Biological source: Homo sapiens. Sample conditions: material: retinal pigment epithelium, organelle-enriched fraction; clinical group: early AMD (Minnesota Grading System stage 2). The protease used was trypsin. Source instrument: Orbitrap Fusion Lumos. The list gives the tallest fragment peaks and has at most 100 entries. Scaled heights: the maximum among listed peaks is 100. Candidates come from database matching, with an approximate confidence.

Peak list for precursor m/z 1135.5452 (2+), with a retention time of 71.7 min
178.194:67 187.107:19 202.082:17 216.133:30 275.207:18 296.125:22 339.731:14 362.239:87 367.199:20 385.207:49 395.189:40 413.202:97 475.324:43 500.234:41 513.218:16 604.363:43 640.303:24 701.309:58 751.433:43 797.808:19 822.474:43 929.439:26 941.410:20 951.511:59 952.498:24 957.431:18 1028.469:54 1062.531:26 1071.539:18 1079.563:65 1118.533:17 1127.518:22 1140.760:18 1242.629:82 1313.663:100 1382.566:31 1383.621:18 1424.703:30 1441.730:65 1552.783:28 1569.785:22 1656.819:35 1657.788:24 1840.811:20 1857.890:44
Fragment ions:
275.207: y2
362.239: y3
475.324: y4
604.363: y5
751.433: y6
822.474: y7
951.511: y8
1079.563: y9
1242.629: y10
1313.663: y11
1441.730: y12
1569.785: y13
1656.819: y14
1857.890: y16
413.202: b4
500.234: b5
701.309: b7
957.431: b9
1028.469: b10
1424.703: y12-NH3
296.125: b3-H2O
395.189: b4-H2O
385.207: a4
187.107: internal VS
202.082: internal SN
216.133: internal SK
Interpretation: (pyro)-QTTVSNSQQAYQEAFEISKK - confident, 99%
PTMs: cyclisation to pyroglutamate on the N-terminus
Chemical formula: C98H152N26O36
Bonds covered: 15 of 19
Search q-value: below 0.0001
Source protein: 14-3-3 protein beta/alpha (YWHAB, P31946)
Position in protein: 141-160
Neutral mass: 2269.076 Da
Residues the ladder does not order: Q1-V4